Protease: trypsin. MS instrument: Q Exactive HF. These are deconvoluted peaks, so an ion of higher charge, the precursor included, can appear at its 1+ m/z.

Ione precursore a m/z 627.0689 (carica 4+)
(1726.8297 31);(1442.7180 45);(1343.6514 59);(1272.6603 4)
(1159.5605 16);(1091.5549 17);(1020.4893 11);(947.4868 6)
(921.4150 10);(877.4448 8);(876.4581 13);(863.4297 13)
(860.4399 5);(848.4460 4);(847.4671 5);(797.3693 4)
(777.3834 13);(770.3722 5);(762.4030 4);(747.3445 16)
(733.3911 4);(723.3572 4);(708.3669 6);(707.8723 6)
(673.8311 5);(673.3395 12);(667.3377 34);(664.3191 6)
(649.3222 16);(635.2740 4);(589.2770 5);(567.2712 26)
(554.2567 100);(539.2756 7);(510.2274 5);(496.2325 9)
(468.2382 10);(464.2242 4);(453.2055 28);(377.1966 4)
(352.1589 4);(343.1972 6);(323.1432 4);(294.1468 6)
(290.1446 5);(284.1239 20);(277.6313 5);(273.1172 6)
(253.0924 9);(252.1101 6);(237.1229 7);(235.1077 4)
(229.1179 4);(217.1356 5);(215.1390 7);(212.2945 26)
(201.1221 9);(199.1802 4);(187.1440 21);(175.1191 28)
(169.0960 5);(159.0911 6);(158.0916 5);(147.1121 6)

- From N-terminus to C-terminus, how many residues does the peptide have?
  It has 22 residues.

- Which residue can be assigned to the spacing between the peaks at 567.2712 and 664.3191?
  gap=97.0479; residue=proline (P); residue mass=97.0528

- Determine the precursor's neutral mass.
  2504.246 Da, which is the difference m/z − 1.00728 multiplied by 4.

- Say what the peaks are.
  175.1191 = y1, 290.1446 = y2, 453.2055 = y3, 554.2567 = y4, 277.6313 = y4^2, 667.3377 = y5, 496.2325 = b4, 567.2712 = b5, 664.3191 = b6, 1091.5549 = b10, 1343.6514 = b12, 1442.7180 = b13, 863.4297 = b16^2, 158.0916 = y1-NH3, 273.1172 = y2-NH3, 649.3222 = y5-H2O, 762.4030 = y6-H2O, 877.4448 = y7-H2O, 217.1356 = a2, 468.2382 = a4, 539.2756 = a5, 169.0960 = internal AP, 187.1440 = internal LT-CO, 201.1221 = internal DL-CO, 215.1390 = internal LT, 229.1179 = internal DL, 252.1101 = internal NH, 253.0924 = internal HD, 284.1239 = internal PAD, 323.1432 = internal NHA, 352.1589 = internal HDV

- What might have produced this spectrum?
  MLNHAPSVQIHDVPADLLTYDR (near certain, 99%)

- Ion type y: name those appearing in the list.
  y1, y2, y3, y4 and y5.

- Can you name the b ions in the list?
  b4, b5, b6, b10, b12, b13 and b16.